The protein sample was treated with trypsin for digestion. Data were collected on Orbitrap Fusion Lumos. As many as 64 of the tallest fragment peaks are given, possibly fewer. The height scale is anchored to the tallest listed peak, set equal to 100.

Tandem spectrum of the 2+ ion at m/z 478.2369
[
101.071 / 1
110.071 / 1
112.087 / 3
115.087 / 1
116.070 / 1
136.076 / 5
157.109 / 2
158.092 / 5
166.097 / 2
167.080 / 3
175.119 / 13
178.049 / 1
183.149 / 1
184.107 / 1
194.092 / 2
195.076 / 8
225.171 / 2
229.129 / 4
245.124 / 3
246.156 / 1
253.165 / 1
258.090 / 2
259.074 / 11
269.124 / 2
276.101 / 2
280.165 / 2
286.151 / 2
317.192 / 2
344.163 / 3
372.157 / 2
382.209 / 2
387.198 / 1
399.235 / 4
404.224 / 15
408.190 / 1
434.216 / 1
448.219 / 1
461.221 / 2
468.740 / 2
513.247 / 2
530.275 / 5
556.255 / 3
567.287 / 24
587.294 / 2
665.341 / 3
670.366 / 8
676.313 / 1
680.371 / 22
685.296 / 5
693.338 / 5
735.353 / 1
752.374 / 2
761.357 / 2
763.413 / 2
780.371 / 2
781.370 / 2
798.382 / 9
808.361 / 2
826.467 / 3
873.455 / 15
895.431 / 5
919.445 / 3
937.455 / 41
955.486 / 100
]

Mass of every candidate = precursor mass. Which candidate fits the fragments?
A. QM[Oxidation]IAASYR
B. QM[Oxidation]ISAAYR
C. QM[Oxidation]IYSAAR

C - QM[Oxidation]IYSAAR. Matched b and y fragment ions: 5 for A, 5 for B and 7 for C.

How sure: high, 99%
Peaks accounted for: a1 = 101.071; imm R-NH3 = 112.087; imm Y = 136.076; y1-H2O = 157.109; y1-NH3 = 158.092; y1 = 175.119; y2-NH3 = 229.129; y2 = 246.156; b2-H2O = 258.090; b2-NH3 = 259.074; b2 = 276.101; y3 = 317.192; b3-NH3 = 372.157; y4-NH3 = 387.198; y4 = 404.224; y5 = 567.287; y6 = 680.371; y7-CH4SO = 763.413
Apparently also in the isolation window: RLEMYSR, charge 2, m/z 477.75; its peaks: b3 = 399.235; b4 = 530.275; y4 = 556.255; y5 = 685.296; b5 = 693.338; b6 = 780.371; y6 = 798.382